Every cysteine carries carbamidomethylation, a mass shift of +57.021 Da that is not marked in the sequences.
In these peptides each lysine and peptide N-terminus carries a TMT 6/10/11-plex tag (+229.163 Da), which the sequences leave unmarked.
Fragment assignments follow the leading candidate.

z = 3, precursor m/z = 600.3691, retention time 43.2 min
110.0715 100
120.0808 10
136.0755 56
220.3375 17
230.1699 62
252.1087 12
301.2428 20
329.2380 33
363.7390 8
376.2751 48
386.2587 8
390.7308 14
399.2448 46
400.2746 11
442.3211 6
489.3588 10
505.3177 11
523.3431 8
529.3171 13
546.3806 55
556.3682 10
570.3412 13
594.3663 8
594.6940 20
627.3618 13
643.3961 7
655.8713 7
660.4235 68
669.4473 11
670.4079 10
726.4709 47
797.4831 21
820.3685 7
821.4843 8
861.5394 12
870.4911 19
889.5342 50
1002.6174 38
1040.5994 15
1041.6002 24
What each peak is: imm. H = 110.0715, imm. Y = 136.0755, whole tag = 230.1699, int HN = 252.1087, y1 = 376.2751, b2 = 386.2587, y5-NH3^2 = 390.7308, y5^2 = 399.2448, y2 = 489.3588, y3 = 546.3806, b4 = 556.3682, b9^2 = 570.3412, precursor-H2O^3 = 594.3663, precursor-NH3^3 = 594.6940, b10^2 = 627.3618, y4-NH3 = 643.3961, b11^2 = 655.8713, y4 = 660.4235, b5 = 669.4473, b6 = 726.4709, y5 = 797.4831, a7 = 861.5394, b7 = 889.5342, b8 = 1002.6174
Best candidate: GVLGLGYLHNGLK, firm
Modified residues: only the fixed ones | Elemental formula: C78[13C]8H141N19[15N]2O20 | Theoretical neutral mass: 1798.0871 Da | Matched intensity: 77% | Bonds covered: 10 of 12 | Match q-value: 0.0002 | Neutral mass: 1798.085 Da

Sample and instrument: Material from Oceanidesulfovibrio marinus was analysed. The sample: run type: fraction series; strain: CS1; material: cells. Digest: trypsin. Instrument and fragmentation method: Q Exactive Plus, HCD.